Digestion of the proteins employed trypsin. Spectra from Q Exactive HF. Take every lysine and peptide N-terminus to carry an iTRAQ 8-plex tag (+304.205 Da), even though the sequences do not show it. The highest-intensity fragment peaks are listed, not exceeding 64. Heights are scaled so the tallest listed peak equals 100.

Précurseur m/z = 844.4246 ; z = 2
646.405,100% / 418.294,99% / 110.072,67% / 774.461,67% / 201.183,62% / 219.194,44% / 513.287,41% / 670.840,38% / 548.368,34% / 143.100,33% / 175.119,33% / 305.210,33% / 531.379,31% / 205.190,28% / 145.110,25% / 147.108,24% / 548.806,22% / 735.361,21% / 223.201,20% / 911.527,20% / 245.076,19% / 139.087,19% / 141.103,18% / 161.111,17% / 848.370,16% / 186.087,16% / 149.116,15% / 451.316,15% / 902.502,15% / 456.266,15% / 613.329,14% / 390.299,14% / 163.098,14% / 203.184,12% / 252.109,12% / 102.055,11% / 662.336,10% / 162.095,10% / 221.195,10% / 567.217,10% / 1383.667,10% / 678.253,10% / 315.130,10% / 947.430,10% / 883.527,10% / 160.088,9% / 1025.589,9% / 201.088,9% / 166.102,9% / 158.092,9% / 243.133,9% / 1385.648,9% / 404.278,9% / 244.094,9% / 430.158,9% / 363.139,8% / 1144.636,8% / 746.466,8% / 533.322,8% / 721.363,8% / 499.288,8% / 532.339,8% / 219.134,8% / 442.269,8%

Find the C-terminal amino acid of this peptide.
Serine, written S.

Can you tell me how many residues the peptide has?
Its length is 12 residues.

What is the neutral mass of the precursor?
From (m/z − 1.00728) × 2 we get 1686.835 Da.

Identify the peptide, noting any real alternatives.
LLDQHNAEDELS
Chance of being right: 0.99
Next best: nothing close

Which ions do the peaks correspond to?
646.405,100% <b3> / 418.294,99% <b1> / 110.072,67% <Imm-H> / 774.461,67% <b4> / 201.183,62% <unassigned> / 219.194,44% <unassigned> / 513.287,41% <b6^2> / 670.840,38% <b9^2> / 548.368,34% <unassigned> / 143.100,33% <unassigned> / 175.119,33% <unassigned> / 305.210,33% <whole tag> / 531.379,31% <b2> / 205.190,28% <unassigned> / 145.110,25% <unassigned> / 147.108,24% <unassigned> / 548.806,22% <b7^2> / 735.361,21% <b10^2> / 223.201,20% <unassigned> / 911.527,20% <b5> / 245.076,19% <internal-ED> / 139.087,19% <unassigned> / 141.103,18% <unassigned> / 161.111,17% <unassigned> / 848.370,16% <unassigned> / 186.087,16% <internal-NA> / 149.116,15% <unassigned> / 451.316,15% <unassigned> / 902.502,15% <unassigned> / 456.266,15% <unassigned> / 613.329,14% <b8^2> / 390.299,14% <a1> / 163.098,14% <unassigned> / 203.184,12% <unassigned> / 252.109,12% <internal-HN> / 102.055,11% <Imm-E> / 662.336,10% <b9-NH3^2> / 162.095,10% <unassigned> / 221.195,10% <unassigned> / 567.217,10% <unassigned> / 1383.667,10% <unassigned> / 678.253,10% <unassigned> / 315.130,10% <internal-NAE> / 947.430,10% <unassigned> / 883.527,10% <a5> / 160.088,9% <unassigned> / 1025.589,9% <unassigned> / 201.088,9% <internal-AE> / 166.102,9% <unassigned> / 158.092,9% <internal-NA-CO> / 243.133,9% <internal-EL> / 1385.648,9% <unassigned> / 404.278,9% <unassigned> / 244.094,9% <internal-DQ> / 430.158,9% <internal-NAED> / 363.139,8% <unassigned> / 1144.636,8% <unassigned> / 746.466,8% <a4> / 533.322,8% <unassigned> / 721.363,8% <unassigned> / 499.288,8% <unassigned> / 532.339,8% <unassigned> / 219.134,8% <y2> / 442.269,8% <unassigned>

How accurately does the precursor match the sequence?
The theoretical m/z is 844.4257, which gives an error of -1.2 ppm.